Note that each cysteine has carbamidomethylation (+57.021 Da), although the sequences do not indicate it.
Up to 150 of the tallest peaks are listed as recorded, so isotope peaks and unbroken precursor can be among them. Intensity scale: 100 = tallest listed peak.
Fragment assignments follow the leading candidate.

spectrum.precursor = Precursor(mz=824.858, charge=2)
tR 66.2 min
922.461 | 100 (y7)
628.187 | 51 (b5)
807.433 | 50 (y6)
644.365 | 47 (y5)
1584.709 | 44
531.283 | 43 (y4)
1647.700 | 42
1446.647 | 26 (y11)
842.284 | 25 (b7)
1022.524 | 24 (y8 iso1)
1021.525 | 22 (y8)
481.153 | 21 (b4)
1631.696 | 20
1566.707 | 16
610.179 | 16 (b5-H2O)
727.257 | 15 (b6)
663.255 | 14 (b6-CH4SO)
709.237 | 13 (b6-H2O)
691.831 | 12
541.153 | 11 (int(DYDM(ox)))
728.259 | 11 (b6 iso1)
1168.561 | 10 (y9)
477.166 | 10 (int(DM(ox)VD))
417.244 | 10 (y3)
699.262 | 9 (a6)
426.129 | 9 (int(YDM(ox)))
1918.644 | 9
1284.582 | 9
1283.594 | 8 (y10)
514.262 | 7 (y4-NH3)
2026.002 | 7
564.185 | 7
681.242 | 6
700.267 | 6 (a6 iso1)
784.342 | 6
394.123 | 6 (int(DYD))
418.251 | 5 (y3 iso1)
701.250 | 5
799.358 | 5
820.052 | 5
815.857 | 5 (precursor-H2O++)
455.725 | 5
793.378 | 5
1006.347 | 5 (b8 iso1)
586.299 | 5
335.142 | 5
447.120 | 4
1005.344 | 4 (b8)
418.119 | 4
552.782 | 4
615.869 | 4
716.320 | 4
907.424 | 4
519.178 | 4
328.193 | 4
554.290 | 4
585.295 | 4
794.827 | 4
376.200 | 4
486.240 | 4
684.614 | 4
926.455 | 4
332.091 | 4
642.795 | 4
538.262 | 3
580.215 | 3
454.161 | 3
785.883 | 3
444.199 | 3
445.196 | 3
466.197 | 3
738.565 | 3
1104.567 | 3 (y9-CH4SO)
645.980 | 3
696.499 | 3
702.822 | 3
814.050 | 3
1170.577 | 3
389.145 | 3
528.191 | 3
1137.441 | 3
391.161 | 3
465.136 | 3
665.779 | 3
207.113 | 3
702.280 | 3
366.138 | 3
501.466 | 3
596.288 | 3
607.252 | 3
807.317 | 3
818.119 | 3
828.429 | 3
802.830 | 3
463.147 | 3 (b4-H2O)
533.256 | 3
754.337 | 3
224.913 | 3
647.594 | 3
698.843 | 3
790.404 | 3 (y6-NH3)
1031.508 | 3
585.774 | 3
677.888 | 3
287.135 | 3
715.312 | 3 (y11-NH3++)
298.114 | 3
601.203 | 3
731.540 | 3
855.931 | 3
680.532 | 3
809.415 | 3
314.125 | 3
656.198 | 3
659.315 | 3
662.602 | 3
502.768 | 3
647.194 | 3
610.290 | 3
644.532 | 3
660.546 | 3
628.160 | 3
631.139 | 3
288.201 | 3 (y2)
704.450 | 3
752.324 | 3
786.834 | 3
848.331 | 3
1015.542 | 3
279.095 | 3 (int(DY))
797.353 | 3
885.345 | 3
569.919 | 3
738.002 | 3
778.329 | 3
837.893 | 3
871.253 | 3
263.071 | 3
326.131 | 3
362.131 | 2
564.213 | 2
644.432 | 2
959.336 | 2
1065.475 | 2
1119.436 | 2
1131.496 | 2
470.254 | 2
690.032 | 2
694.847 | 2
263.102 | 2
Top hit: SDYDM(ox)VDYLNELR 99%
Modified residues: oxidation on M5
Theoretical neutral mass: 1647.7087 Da
Share of listed intensity explained: 54%
Bond coverage: 10 of 12
From protein: Importin subunit beta-1 (KPNB1, E1BFV0)
Residues: 750-762
Stretches of unproven order: S1-D2, L12-R13

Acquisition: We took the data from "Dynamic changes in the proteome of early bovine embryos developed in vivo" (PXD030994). Sample from Bos taurus. Protease for the digest: trypsin. Source instrument: timsTOF Pro.